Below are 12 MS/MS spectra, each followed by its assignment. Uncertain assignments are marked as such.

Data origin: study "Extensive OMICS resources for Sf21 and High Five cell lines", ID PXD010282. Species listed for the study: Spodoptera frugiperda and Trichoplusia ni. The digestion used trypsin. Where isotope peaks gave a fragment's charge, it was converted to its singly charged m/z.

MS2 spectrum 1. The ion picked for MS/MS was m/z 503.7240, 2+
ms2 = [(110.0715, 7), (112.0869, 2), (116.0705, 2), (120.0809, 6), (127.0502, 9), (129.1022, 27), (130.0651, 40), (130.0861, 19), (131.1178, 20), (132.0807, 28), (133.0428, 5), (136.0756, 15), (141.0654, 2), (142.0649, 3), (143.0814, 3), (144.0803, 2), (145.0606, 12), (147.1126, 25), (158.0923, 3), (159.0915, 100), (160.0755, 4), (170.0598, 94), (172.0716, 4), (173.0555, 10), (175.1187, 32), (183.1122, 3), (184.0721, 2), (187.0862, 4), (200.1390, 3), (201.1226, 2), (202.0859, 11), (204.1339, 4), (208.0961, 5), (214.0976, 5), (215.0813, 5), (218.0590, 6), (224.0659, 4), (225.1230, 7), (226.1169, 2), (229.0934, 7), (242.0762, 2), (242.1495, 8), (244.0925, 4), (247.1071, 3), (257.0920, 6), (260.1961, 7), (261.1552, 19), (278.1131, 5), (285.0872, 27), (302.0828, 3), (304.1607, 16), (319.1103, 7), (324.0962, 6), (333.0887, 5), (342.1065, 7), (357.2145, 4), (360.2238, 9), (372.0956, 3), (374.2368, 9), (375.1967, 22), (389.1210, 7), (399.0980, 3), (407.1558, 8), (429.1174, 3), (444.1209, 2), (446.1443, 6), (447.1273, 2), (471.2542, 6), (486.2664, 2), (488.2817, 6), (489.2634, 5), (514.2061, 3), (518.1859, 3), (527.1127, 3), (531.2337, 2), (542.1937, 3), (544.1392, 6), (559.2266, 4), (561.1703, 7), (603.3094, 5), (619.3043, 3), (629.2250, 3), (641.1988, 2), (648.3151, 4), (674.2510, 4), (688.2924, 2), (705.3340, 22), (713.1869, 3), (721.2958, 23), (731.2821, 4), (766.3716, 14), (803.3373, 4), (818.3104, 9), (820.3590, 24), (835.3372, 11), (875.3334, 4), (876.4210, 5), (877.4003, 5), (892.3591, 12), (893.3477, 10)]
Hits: {"WDGC(+57.02)NNIK": "very high, 99%"}
Elemental formula: C42H63N13O14S | Calculated monoisotopic mass: 1005.4338 Da | Precursor error: -0.4 ppm | Observed mass: 1005.433 Da
Fragment assignments: 147.1126 y1, 260.1961 y2, 374.2368 y3, 488.2817 y4, 648.3151 y5, 705.3340 y6, 820.3590 y7, 129.1022 y1-H2O, 130.0861 y1-NH3, 357.2145 y3-NH3, 471.2542 y4-NH3, 803.3373 y7-NH3, 389.1210 C(+57.02)NN internal, 446.1443 GC(+57.02)NN internal, 447.1273 DGC(+57.02)N internal, 133.0428 immonium C(cam), 159.0915 immonium W

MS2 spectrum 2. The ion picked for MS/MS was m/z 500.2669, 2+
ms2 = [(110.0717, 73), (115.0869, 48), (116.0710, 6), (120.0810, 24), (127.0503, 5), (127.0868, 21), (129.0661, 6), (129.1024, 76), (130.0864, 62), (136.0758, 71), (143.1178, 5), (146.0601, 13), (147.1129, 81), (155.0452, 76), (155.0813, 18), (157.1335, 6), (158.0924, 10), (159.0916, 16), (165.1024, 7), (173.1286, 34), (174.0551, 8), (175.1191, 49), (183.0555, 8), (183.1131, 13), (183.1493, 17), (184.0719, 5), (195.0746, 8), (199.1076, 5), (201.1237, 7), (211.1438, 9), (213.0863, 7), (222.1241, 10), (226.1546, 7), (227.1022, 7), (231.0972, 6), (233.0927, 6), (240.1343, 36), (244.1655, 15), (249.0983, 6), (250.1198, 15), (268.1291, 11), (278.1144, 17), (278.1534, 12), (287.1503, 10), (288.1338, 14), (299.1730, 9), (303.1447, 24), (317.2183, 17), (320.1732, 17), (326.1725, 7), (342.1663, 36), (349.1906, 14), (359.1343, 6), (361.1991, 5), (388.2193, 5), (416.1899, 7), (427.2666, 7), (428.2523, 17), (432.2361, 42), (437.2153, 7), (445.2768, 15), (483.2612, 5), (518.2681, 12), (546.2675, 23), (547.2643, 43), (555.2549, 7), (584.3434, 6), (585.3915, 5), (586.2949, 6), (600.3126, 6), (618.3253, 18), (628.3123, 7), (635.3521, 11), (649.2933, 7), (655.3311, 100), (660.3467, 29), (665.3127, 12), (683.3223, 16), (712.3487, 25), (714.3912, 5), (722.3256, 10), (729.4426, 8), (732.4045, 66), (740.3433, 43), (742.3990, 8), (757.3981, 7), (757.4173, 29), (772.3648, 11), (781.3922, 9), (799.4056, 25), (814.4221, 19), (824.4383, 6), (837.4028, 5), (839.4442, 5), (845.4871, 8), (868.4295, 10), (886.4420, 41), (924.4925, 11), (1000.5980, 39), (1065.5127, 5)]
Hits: none found
Observed mass: 998.519 Da

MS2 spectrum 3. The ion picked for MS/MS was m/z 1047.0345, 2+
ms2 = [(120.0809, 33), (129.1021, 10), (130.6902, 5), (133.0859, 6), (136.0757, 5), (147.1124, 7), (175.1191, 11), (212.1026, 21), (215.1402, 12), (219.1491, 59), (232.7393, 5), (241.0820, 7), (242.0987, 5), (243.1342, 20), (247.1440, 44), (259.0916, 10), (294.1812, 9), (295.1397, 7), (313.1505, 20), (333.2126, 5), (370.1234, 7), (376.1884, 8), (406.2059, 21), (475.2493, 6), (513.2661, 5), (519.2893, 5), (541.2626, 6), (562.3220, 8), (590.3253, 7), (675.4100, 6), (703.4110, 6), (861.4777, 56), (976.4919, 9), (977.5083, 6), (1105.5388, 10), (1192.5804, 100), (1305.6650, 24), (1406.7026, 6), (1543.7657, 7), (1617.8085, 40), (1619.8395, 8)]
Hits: unknown
Observed mass: 2092.054 Da

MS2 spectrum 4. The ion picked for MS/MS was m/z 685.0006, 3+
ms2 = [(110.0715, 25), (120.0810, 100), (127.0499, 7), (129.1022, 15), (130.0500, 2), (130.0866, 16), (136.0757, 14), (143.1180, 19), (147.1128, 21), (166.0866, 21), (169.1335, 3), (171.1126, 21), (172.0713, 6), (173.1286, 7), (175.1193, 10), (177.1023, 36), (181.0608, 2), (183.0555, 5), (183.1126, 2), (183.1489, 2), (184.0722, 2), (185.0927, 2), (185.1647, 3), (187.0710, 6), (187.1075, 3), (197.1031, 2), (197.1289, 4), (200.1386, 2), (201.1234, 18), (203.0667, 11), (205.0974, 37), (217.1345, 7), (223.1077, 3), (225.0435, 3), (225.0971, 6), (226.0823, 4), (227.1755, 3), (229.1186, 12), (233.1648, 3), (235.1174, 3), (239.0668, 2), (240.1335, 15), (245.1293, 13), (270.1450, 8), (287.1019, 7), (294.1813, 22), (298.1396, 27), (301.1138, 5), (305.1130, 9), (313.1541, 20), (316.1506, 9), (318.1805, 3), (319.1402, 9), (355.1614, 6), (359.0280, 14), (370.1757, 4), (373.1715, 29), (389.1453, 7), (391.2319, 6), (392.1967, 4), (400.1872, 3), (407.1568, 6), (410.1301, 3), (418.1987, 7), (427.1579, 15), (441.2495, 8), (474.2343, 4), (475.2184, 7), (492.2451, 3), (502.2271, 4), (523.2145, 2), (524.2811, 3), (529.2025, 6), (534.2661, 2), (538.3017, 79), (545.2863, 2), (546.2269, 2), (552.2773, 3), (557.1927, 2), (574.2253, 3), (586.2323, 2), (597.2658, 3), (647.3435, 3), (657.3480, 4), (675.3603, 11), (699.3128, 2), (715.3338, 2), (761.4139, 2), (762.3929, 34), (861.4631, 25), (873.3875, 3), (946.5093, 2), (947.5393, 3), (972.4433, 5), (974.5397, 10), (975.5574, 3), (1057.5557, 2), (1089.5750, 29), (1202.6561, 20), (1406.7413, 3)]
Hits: no peptide assigned
Observed mass: 2051.980 Da

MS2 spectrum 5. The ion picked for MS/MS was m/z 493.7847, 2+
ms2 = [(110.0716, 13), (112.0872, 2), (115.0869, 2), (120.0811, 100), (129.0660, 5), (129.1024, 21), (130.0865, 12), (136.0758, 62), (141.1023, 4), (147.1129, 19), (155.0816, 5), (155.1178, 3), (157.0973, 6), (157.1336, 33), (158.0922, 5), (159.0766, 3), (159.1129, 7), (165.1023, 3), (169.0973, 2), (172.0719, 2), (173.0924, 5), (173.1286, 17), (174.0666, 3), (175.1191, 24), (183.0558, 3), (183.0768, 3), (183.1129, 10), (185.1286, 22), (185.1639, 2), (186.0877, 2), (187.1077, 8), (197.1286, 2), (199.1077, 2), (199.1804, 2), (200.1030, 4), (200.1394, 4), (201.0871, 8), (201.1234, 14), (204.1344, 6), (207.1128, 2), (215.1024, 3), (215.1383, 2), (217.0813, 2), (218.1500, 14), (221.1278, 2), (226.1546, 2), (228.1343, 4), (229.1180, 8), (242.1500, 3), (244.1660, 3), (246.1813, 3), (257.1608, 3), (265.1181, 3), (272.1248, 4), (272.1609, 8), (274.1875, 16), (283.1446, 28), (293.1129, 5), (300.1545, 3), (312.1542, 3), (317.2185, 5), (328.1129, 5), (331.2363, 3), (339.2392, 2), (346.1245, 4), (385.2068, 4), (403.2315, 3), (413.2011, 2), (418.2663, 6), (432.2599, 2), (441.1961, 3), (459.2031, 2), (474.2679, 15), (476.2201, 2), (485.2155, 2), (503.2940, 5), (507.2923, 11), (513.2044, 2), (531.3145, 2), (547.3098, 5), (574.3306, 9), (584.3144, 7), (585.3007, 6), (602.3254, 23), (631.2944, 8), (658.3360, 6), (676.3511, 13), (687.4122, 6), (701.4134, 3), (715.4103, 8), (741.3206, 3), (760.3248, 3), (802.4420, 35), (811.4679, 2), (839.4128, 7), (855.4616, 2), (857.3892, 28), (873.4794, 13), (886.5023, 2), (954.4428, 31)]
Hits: {"LASLQAEVR": "very high, 98%"}
Elemental formula: C42H75N13O14 | Calculated monoisotopic mass: 985.5556 Da | Precursor error: -0.8 ppm | Observed mass: 985.555 Da
Fragment assignments: 175.1191 y1, 274.1875 y2, 403.2315 y3, 474.2679 y4, 602.3254 y5, 715.4103 y6, 802.4420 y7, 873.4794 y8, 185.1286 b2, 272.1609 b3, 158.0922 y1-NH3, 257.1608 y2-NH3, 584.3144 y5-H2O, 585.3007 y5-NH3, 855.4616 y8-H2O, 157.1336 a2, 244.1660 a3, 300.1545 AEV internal, 112.0872 immonium R-NH3

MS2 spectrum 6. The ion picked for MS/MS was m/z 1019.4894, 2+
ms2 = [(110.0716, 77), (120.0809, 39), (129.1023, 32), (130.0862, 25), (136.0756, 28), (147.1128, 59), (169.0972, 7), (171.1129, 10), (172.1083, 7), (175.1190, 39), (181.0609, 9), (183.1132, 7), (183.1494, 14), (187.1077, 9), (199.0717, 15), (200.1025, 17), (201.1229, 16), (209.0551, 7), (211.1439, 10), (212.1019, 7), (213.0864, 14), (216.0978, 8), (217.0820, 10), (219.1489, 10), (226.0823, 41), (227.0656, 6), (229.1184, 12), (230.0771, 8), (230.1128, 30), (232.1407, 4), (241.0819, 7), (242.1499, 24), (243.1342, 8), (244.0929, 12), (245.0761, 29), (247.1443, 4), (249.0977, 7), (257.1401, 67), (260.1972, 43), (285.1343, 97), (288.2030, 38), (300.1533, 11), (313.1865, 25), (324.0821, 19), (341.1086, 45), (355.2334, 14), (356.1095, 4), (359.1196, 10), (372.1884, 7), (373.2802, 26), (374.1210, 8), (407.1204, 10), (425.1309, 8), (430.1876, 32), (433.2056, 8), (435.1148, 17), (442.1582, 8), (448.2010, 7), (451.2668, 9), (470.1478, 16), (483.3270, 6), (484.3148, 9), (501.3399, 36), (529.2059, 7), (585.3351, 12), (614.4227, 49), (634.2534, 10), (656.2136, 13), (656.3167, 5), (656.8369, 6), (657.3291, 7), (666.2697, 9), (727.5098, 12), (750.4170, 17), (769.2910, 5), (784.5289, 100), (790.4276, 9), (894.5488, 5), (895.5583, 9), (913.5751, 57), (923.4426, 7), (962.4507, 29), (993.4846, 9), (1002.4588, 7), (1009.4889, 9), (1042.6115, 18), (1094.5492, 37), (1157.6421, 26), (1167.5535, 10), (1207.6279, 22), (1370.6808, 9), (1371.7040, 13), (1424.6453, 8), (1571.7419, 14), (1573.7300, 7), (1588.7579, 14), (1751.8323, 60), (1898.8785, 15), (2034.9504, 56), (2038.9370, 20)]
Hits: no peptide assigned
Observed mass: 2036.964 Da

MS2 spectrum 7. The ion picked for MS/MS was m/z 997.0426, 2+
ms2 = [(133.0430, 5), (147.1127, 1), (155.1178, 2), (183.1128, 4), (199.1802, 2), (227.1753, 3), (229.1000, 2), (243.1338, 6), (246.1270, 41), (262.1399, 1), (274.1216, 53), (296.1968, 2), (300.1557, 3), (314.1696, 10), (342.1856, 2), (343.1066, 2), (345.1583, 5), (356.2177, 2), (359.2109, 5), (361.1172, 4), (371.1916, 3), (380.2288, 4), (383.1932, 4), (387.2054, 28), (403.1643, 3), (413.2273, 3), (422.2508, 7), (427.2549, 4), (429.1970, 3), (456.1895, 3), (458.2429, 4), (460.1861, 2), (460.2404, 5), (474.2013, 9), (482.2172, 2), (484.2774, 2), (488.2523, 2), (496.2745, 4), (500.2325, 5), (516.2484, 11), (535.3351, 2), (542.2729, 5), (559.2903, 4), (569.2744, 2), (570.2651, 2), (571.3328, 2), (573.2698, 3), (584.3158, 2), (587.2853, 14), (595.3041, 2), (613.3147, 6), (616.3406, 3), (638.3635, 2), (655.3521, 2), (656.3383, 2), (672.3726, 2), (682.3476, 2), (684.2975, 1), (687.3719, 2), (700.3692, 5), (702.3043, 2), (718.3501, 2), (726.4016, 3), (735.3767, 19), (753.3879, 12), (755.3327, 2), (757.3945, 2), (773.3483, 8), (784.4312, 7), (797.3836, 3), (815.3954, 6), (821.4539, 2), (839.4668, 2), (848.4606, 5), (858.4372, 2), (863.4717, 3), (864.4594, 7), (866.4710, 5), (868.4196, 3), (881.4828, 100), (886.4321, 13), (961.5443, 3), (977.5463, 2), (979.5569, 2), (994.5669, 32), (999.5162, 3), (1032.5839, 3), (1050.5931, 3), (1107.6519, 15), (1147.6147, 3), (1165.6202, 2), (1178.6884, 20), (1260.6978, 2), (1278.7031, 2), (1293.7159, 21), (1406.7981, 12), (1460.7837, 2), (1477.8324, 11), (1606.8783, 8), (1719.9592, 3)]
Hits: {"C(+57.02)LIEALDAILPPARPTDK": "high, 90%"}
Elemental formula: C88H149N23O27S | Calculated monoisotopic mass: 1992.0714 Da | Precursor error: -0.4 ppm | Observed mass: 1992.071 Da
Fragment assignments: 147.1127 y1, 262.1399 y2, 460.2404 y4, 616.3406 y5, 687.3719 y6, 784.4312 y7, 881.4828 y8, 994.5669 y9, 1107.6519 y10, 1178.6884 y11, 1293.7159 y12, 1406.7981 y13, 1477.8324 y14, 1606.8783 y15, 1719.9592 y16, 274.1216 b2, 387.2054 b3, 516.2484 b4, 587.2853 b5, 700.3692 b6, 815.3954 b7, 886.4321 b8, 999.5162 b9, 866.4710 b16++, 863.4717 y8-H2O, 864.4594 y8-NH3, 977.5463 y9-NH3, 569.2744 b5-H2O, 797.3836 b7-H2O, 868.4196 b8-H2O, 133.0430 a1, 246.1270 a2, 359.2109 a3, 488.2523 a4, 559.2903 a5, 672.3726 a6, 858.4372 a8, 199.1802 LI-CO internal, 227.1753 LI internal, 243.1338 IE internal, 300.1557 ALD internal, 314.1696 IEA internal, 356.2177 LIE internal, 371.1916 ALDA internal, 422.2508 PPAR internal, 427.2549 LIEA internal, 429.1970 EALD internal

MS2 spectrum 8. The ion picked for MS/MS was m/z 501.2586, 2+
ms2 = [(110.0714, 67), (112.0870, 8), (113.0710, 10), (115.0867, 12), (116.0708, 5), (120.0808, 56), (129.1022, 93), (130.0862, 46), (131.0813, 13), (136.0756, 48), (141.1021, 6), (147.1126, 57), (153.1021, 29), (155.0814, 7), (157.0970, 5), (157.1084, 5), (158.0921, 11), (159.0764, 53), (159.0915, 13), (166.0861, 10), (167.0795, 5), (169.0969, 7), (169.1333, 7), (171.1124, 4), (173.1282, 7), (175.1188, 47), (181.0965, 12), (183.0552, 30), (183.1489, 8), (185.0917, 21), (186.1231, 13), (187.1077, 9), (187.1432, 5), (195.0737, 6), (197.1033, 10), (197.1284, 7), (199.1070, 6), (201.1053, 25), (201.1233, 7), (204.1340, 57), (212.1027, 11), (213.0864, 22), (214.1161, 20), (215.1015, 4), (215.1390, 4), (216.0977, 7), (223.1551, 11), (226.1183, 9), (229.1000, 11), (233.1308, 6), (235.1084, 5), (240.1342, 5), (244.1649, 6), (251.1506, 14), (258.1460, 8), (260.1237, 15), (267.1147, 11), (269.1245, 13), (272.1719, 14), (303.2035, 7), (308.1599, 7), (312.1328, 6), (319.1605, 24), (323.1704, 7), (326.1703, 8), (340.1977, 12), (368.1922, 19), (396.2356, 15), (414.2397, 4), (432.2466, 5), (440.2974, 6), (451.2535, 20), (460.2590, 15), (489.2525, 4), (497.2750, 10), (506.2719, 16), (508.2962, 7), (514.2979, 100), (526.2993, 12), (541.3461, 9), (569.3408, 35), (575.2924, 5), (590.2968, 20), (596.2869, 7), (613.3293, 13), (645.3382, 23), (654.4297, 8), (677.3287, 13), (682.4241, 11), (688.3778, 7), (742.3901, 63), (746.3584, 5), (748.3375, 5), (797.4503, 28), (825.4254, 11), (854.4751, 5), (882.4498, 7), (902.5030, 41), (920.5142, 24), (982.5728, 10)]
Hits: {"TGTPMPNGVK": "high, 90%"}
Elemental formula: C42H72N12O14S | Calculated monoisotopic mass: 1000.5012 Da | Precursor error: +1.5 ppm | Observed mass: 1000.503 Da
Fragment assignments: 147.1126 y1, 303.2035 y3, 514.2979 y5, 645.3382 y6, 323.1704 y6++, 742.3901 y7, 159.0764 b2, 260.1237 b3, 129.1022 y1-H2O, 130.0862 y1-NH3, 497.2750 y5-NH3, 825.4254 y8-H2O, 882.4498 y9-H2O, 131.0813 a2, 269.1245 PNG internal, 368.1922 PNGV internal, 596.2869 PMPNGV internal

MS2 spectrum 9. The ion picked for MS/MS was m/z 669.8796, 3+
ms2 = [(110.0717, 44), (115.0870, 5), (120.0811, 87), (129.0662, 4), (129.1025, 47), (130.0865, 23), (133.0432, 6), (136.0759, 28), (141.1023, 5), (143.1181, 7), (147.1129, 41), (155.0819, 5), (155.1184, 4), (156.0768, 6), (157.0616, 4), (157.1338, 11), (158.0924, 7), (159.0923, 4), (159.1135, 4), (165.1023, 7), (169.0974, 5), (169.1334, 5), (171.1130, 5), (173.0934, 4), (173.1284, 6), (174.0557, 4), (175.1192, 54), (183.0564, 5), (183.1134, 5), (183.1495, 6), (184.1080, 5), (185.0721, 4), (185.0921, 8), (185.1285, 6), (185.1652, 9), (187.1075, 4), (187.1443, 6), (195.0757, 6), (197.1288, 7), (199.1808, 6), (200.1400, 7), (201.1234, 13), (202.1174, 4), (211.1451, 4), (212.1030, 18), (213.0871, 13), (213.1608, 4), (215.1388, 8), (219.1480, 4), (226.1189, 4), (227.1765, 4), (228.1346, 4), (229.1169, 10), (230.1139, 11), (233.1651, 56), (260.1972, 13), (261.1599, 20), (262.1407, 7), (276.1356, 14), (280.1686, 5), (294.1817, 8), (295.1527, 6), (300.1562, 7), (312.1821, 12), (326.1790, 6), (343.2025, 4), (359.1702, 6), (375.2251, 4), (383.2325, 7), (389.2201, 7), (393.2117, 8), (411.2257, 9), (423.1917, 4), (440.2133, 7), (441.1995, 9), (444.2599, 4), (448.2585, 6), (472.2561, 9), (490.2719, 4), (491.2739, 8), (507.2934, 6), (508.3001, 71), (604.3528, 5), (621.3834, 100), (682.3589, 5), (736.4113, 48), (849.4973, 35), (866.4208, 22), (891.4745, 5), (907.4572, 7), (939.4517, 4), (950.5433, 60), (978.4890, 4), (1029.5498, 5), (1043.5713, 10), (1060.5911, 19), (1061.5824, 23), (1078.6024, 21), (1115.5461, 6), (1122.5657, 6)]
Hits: no confident match
Observed mass: 2006.617 Da

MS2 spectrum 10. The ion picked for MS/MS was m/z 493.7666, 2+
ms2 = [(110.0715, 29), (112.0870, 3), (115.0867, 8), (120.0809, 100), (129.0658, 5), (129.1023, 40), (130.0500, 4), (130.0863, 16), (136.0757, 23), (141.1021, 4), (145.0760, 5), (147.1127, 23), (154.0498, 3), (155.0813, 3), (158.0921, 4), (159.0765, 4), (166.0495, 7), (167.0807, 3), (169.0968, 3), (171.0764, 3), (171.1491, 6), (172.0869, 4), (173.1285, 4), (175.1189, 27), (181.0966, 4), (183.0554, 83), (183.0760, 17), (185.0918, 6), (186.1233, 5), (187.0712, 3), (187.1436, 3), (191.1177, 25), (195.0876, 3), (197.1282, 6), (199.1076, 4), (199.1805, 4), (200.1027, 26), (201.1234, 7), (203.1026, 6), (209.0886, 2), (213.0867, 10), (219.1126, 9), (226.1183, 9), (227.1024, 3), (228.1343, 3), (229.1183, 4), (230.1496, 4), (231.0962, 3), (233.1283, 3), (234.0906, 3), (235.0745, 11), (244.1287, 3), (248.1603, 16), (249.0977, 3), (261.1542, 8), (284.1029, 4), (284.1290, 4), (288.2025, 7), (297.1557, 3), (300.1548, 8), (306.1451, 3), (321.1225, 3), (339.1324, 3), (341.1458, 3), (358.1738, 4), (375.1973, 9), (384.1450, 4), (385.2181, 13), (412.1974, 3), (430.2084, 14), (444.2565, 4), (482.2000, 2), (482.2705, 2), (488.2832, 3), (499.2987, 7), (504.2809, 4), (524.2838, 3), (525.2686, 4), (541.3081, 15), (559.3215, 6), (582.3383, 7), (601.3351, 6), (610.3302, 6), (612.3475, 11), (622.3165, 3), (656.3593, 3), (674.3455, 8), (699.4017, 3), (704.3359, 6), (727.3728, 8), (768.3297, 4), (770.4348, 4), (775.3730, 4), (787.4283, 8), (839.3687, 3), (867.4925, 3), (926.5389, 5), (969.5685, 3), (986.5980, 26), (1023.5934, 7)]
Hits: {"AQIDALNNK": "very high, 99%"}
Elemental formula: C41H71N13O15 | Calculated monoisotopic mass: 985.5193 Da | Precursor error: -0.6 ppm | Observed mass: 985.519 Da
Fragment assignments: 147.1127 y1, 261.1542 y2, 375.1973 y3, 488.2832 y4, 559.3215 y5, 674.3455 y6, 787.4283 y7, 200.1027 b2, 129.1023 y1-H2O, 130.0863 y1-NH3, 244.1287 y2-NH3, 358.1738 y3-NH3, 385.2181 y7-H2O++, 183.0760 b2-NH3

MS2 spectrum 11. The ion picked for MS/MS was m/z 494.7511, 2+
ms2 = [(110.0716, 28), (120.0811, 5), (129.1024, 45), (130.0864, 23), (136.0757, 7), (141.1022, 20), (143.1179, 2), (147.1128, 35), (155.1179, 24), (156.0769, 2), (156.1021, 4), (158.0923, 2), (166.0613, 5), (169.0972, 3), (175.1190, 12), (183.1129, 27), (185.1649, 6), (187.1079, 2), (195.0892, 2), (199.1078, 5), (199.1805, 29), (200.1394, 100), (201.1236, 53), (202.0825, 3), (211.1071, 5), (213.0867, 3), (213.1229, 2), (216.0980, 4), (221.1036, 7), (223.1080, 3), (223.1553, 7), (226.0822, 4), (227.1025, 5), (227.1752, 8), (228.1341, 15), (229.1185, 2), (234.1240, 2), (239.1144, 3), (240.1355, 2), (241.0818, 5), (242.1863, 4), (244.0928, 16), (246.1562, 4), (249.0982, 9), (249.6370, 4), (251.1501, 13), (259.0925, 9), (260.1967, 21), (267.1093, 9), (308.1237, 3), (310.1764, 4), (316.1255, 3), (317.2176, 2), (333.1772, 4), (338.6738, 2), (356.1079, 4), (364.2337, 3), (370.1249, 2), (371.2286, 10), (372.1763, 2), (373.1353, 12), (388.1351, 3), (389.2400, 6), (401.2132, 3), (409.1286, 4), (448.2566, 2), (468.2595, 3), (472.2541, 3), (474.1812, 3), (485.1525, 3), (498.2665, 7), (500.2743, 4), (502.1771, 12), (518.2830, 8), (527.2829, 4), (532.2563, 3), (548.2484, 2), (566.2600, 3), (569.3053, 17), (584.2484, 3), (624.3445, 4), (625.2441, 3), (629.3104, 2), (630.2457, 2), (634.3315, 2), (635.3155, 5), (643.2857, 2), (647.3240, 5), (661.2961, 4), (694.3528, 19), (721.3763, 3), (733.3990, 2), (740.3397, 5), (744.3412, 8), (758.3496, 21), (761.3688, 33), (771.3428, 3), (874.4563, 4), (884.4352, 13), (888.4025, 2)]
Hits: {"NEENIELK": "low, 40%", "DQNIEELK": "very low, 35%", "something else": "very low, 25%"}
The fragments do not clearly separate these candidates.
Observed mass: 987.488 Da
Fragment assignments under the best match: 147.1128 y1, 260.1967 y2, 389.2400 y3, 874.4563 y7, 244.0928 b2, 373.1353 b3, 129.1024 y1-H2O, 130.0864 y1-NH3, 242.1863 y2-H2O, 371.2286 y3-H2O, 226.0822 b2-H2O, 356.1079 b3-NH3, 216.0980 a2

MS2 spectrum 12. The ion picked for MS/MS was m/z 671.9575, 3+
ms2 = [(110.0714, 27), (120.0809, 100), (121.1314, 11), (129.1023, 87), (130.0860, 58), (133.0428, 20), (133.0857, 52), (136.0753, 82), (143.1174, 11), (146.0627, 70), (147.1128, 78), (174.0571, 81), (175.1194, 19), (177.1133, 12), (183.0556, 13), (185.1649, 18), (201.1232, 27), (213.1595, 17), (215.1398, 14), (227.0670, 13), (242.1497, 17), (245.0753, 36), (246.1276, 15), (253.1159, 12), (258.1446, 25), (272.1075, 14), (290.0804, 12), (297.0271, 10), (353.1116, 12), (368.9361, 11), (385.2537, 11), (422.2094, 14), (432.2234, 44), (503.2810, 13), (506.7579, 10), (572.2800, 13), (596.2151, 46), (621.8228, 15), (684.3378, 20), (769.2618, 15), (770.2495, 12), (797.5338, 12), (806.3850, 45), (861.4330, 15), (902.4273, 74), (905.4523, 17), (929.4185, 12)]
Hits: no confident match
Observed mass: 2012.851 Da